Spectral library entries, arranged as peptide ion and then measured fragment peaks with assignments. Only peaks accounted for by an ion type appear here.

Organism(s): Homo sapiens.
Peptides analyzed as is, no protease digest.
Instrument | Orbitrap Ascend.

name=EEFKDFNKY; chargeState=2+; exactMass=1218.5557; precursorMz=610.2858
m/e  INTENSITY  annotation
120.0809  3911  imm. F
136.0757  3156  imm. Y
182.0812  1778  y_1
231.0978  5284  a_2
241.0822  3442  b_2-H2O
259.0927  5109  b_2
310.1772  2367  y_2
631.2737  2830  b_5-H2O
778.3453  2160  b_6-H2O
814.4107  3094  y_6
961.4778  10000  y_7
//
Certainty: 99%

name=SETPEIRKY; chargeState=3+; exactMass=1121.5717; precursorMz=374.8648
m/e  INTENSITY  annotation
136.0758  10000  imm. Y
182.0812  1547  y_1
189.0871  1399  a_2
199.1076  599  internal TP
579.3626  1096  y_4
708.4036  2159  y_5
805.4594  4702  y_6
906.5055  1339  y_7
//
Certainty: 99%

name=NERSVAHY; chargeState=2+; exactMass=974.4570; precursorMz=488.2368
m/e  INTENSITY  annotation
110.0714  1671  imm. H
136.0757  302  imm. Y
209.1036  102  internal AH
301.1304  158  y_2-H2O
319.1403  764  y_2
390.1764  109  y_3
479.2312  136  p-H2O++
558.2997  238  a_5
576.2791  104  y_5
586.2942  500  b_5
629.3367  894  a_6
640.3051  158  b_6-NH3
657.3320  4929  b_6
732.3768  227  y_6
766.3956  2578  a_7
794.3909  2717  b_7
975.4650  10000  p
//
Certainty: 99%

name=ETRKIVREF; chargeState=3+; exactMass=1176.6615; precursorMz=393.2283
m/e  INTENSITY  annotation
120.0808  2018  imm. F
277.1188  427  y_2-H2O
305.6876  611  b_5-H2O++
369.1892  742  b_3-H2O
386.2510  558  internal TRK
451.2306  1494  y_3
497.2833  2695  b_4-H2O
515.2936  688  b_4
516.3070  349  y_8-NH3++
550.2991  6187  y_4
663.3825  1417  y_5
865.5379  670  b_7-H2O
883.5480  1792  b_7
994.5767  920  b_8-H2O
1012.5898  10000  b_8
1048.6260  2773  y_8
//
Certainty: 99%

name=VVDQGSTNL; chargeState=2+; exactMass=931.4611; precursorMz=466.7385
m/e  INTENSITY  annotation
132.1020  2688  y_1
171.1494  10000  a_2
199.1443  4058  b_2
229.1187  1711  y_2-NH3
244.0931  2876  internal DQ
246.1455  1230  y_2
301.1145  2698  internal DQG
314.1717  1804  b_3
330.1669  865  y_3-NH3
343.1612  854  internal VDQ
388.1464  976  internal DQGS
400.1834  1465  internal VDQG
442.2310  1338  b_4
499.2515  2622  b_5
568.2737  1757  b_6-H2O
586.2838  1874  b_6
669.3196  1422  b_7-H2O
784.3524  1858  b_8-NH3
801.3768  1202  b_8
//
Certainty: 99%